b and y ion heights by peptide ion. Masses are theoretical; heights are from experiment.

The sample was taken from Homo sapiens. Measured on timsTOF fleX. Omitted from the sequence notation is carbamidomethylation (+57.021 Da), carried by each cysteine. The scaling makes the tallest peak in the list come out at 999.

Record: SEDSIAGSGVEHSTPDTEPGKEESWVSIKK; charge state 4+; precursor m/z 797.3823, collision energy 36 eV
[1078.0370,999] "y19++"
[660.2835,860] "b7"
[903.4054,696] "b10"
[1009.5075,632] "y18++"
[948.9083,303] "b19++"
[332.1088,291] "b3"
[1032.4480,126] "b11"

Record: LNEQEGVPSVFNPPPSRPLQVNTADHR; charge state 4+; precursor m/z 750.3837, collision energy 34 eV
[973.4919,999] "b18++"
[867.4207,986] "b8"
[1053.5436,986] "y9"
[842.9475,922] "y15++"
[899.9690,819] "y16++"
[973.5032,692] "y17++"
[697.3684,384] "y12++"
[1200.6189,371] "b22++"
[954.4527,359] "b9"
[1321.6753,295] "y24++"
[1053.5211,269] "b10"
[1115.0798,256] "y20++"

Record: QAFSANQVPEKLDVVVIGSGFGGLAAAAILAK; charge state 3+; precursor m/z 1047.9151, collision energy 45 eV
[1094.0758,999] "b21++"
[955.5935,915] "y11"
[863.4622,774] "b16++"
[1072.5059,746] "b10"
[1159.6833,689] "y13"
[841.5505,676] "y9"
[898.5720,605] "y10"
[920.0042,520] "b17++"
[1102.6619,478] "y12"
[948.5149,352] "b18++"
[846.4105,324] "b8"
[943.4632,169] "b9"
[992.0309,155] "b19++"

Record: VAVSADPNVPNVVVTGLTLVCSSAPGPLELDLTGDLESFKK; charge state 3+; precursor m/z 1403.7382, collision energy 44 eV
[929.9935,999] "y17++"
[950.4942,775] "b10"
[965.5120,469] "y18++"
[853.4414,224] "b9"
[923.4833,224] "y8"